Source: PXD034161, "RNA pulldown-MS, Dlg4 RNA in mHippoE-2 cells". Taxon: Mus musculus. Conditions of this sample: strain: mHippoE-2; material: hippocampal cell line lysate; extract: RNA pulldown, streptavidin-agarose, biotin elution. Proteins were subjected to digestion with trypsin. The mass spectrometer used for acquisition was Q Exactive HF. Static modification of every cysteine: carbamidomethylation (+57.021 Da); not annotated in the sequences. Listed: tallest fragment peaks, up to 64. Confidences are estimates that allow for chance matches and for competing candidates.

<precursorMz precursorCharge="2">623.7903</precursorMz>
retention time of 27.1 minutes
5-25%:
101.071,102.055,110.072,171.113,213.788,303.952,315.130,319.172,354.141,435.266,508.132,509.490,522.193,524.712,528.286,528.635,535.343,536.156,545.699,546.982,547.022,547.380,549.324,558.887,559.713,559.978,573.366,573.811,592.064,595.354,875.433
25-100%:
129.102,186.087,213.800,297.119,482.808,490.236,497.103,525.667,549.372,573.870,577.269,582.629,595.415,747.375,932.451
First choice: EGQGQGLSGNSGR
P(correct): 0.99
PTMs: none
Calculated mass: 1245.5698 Da
Mass error: -3.0 ppm
Bond coverage: 6 of 12
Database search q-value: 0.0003
Protein match: Protein Shroom3 (Shroom3, Q9QXN0)
Residues: 644-656
Measured neutral mass: 1245.566 Da
Order not shown by the fragments: E1-Q3, G6-L7, G9-N10, S11-R13
Annotated peaks: 319.172 y3+, 490.236 y5+, 577.269 y6+, 747.375 y8+, 875.433 y9+, 932.451 y10+, 315.130 b3+, 297.119 b3-H2O+, 354.141 b4-H2O+, 102.055 a1+, 101.071 imm Q